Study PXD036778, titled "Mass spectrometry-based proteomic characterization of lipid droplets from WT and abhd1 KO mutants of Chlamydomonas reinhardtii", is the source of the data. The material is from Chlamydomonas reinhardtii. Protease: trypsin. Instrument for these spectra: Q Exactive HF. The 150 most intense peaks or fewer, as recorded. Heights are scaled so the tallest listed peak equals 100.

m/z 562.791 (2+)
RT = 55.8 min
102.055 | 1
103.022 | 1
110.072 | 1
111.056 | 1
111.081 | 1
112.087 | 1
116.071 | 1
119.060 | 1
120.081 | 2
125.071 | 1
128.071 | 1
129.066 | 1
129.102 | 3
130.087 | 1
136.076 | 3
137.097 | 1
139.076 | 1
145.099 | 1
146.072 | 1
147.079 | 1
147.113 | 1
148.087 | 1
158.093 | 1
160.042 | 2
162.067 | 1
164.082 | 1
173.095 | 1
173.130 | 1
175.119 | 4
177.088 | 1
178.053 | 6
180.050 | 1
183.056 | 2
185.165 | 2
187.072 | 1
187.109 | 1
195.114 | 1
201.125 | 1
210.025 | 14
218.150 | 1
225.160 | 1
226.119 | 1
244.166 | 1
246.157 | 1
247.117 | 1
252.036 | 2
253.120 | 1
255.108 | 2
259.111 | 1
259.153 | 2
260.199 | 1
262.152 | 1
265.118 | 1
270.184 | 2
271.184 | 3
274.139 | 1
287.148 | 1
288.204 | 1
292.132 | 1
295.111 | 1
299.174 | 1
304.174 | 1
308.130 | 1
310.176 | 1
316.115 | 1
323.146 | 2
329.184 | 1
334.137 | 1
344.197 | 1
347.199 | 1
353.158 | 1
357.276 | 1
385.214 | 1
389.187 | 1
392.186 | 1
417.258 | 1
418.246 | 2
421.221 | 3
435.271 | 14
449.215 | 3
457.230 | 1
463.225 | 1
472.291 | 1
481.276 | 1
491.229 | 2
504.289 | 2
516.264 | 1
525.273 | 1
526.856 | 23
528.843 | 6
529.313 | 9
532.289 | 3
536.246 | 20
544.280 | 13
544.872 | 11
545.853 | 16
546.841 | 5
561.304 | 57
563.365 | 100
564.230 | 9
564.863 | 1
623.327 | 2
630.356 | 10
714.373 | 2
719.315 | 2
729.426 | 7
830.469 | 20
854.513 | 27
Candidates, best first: {"FM[+15.9949]TVTPLGSR": "confident"}
Modified residues: oxidation on M2 | Molecular formula: C49H81N13O15S | Matched intensity: 12% | Bonds covered: 6 of 9 | Protein: Protein kinase domain-containing protein (CHLRE_10g431950v5, A0A2K3D9X3) | Organism: Chlamydomonas reinhardtii
Fragment ions: 830.469 y8, 630.356 y6, 529.313 y5, 729.426 y7, 175.119 y1, 120.081 imm(F), 295.111 b2, 158.093 y1-NH3, 112.087 imm(R-NH3), 262.152 y2